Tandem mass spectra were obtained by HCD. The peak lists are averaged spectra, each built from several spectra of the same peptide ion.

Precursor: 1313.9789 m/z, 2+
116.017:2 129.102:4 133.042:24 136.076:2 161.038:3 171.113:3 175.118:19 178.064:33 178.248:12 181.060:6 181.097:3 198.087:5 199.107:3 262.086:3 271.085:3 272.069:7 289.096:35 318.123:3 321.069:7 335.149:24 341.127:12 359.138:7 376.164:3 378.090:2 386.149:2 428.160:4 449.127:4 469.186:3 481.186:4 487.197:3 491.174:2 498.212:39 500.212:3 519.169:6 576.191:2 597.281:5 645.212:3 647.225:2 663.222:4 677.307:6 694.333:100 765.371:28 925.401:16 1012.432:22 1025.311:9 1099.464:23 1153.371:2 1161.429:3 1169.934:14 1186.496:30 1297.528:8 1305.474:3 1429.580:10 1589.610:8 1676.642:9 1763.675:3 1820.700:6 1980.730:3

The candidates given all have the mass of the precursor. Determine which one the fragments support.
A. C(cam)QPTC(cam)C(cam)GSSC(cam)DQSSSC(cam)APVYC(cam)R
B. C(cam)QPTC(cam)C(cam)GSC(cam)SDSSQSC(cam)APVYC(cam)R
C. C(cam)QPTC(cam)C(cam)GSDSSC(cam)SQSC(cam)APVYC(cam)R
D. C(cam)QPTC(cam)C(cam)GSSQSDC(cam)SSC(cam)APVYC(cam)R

Candidate A, C(cam)QPTC(cam)C(cam)GSSC(cam)DQSSSC(cam)APVYC(cam)R.

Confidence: 99%
Identified fragments:
* 133.042 = a1
* 136.076 = imm. Y
* 171.113 = internal-PT-CO
* 175.118 = y1
* 181.097 = internal-PT-H2O
* 199.107 = internal-PT
* 262.086 = internal-TC(cam)
* 271.085 = b2-H2O
* 272.069 = b2-NH3
* 289.096 = b2
* 318.123 = y2-NH3
* 321.069 = internal-C(cam)C(cam)
* 335.149 = y2
* 341.127 = internal-PTC(cam)-H2O
* 359.138 = internal-PTC(cam)
* 378.090 = internal-C(cam)C(cam)G
* 386.149 = b3
* 469.186 = b4-H2O
* 481.186 = y3-NH3
* 487.197 = b4
* 498.212 = y3
* 519.169 = internal-PTC(cam)C(cam)
* 576.191 = internal-PTC(cam)C(cam)G
* 597.281 = y4
* 647.225 = b5
* 663.222 = internal-PTC(cam)C(cam)GS
* 677.307 = y5-NH3
* 694.333 = y5
* 765.371 = y6
* 925.401 = y7
* 1012.432 = y8
* 1099.464 = y9
* 1161.429 = y20-NH3^2+
* 1169.934 = y20^2+
* 1186.496 = y10
* 1297.528 = y11-NH3
* 1305.474 = p-NH3^2+
* 1429.580 = y12
* 1589.610 = y13
* 1676.642 = y14
* 1763.675 = y15
* 1820.700 = y16
* 1980.730 = y17